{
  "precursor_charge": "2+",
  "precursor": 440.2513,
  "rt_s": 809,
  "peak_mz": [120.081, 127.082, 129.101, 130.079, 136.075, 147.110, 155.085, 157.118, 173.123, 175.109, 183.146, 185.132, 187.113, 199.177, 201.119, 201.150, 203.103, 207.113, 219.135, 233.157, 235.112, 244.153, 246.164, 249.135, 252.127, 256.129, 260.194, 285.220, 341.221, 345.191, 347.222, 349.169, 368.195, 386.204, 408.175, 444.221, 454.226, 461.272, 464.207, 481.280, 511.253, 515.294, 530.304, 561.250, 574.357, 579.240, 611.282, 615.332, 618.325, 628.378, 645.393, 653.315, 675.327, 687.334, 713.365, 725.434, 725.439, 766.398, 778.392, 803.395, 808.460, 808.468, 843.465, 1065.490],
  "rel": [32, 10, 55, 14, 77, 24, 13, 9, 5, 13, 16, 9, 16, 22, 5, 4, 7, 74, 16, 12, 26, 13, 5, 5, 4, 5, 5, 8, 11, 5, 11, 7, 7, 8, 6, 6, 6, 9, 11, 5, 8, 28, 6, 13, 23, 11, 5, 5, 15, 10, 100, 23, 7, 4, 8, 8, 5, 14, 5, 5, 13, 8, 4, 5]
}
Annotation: 147.110 [y1 +K]; 260.194 [y2 +I]; 347.222 [y3 +S]; 461.272 [y4 +N]; 574.357 [y5 +L]; 645.393 [y6 +A]; 808.460 [y7 +Y]; 235.112 [b2 +AY]; 129.101 [y1-H2O]; 628.378 [y6-NH3]; 207.113 [a2]; 386.204 [ALNS internal]; 136.075 [immonium Y]
Proposed sequence: AYALNSIK
Reliability: 99%
Modifications: none | Calculated mass: 878.4862 Da | Error: +2.1 ppm | Cleavages seen: 7 of 7 | Residues the ladder does not order: none

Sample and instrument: Proteins were digested with trypsin.